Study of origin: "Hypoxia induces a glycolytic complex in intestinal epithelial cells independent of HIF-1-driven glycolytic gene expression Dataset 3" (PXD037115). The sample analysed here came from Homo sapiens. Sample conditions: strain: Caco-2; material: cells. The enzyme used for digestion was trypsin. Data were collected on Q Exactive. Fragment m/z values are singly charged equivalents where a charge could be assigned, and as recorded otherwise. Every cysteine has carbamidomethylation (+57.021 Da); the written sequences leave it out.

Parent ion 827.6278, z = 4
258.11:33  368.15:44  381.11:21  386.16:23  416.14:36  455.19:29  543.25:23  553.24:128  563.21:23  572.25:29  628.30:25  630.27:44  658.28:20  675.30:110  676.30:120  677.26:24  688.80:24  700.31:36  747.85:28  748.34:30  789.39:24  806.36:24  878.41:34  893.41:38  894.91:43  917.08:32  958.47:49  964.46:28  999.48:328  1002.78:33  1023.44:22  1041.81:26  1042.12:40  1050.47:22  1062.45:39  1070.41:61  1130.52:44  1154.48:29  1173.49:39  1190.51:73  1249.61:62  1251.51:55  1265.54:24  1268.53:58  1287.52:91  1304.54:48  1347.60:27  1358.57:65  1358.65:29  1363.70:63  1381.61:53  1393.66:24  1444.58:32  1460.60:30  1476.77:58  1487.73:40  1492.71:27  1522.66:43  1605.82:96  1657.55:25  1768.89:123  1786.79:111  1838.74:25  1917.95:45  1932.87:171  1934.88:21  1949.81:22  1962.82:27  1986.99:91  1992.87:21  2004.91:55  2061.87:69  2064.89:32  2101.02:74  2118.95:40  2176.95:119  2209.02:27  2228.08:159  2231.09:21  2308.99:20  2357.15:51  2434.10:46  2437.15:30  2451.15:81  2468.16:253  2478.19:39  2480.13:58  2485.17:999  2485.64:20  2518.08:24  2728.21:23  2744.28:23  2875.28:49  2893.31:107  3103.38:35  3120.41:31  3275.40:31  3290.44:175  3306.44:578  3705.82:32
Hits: no confident match